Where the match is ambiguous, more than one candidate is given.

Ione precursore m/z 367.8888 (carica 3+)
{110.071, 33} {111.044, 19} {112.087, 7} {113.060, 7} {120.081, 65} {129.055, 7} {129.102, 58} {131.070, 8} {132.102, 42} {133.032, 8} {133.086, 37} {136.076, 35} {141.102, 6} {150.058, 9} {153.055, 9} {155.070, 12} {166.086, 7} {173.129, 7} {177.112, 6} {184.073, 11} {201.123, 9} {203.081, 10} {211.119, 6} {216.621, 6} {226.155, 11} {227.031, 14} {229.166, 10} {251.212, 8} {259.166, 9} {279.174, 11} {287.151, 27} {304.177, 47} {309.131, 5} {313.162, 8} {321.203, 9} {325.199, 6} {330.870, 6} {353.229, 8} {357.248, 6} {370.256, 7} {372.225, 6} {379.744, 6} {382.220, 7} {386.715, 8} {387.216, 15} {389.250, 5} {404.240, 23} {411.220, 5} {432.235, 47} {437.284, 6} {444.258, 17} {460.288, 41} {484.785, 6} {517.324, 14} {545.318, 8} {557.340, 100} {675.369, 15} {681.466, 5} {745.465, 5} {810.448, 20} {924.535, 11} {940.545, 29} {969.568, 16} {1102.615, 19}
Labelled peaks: y1 +L at 132.102; y3 +RT at 389.250; y4 +A at 460.288; y5 +P at 557.340; y5(2+) at 279.174; b2 +FR at 304.177; b3 +Q at 432.235; b3(2+) at 216.621; b4 +L at 545.318; y3-NH3 at 372.225; b2-NH3 at 287.151; a3 at 404.240; a4 at 517.324; int. PAR at 325.199; imm. R-NH3 at 112.087; imm. F at 120.081
Candidates:
1. FRQLPARTL (prob. 99%)
Error: -0.8 ppm
Explained intensity: 43%
Cleavages seen: 6 of 8
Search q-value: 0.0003
Protein match: CD27 antigen (CD27, P26842)
Protein positions: 166-174
Species: Homo sapiens
Observed mass: 1100.645 Da

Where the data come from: The biological source of the sample is Homo sapiens. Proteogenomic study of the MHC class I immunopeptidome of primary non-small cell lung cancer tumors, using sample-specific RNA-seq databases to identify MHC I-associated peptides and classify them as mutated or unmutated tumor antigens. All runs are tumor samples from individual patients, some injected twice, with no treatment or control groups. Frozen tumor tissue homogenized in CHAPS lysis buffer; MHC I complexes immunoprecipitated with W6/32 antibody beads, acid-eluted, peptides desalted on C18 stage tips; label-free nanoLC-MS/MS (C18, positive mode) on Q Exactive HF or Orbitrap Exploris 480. Experimental condition: material: lung tumor tissue; clinical group: non-small cell lung carcinoma; extract: MHC class I immunoprecipitation (W6/32), eluted peptides. Enzyme: none (no digestion step).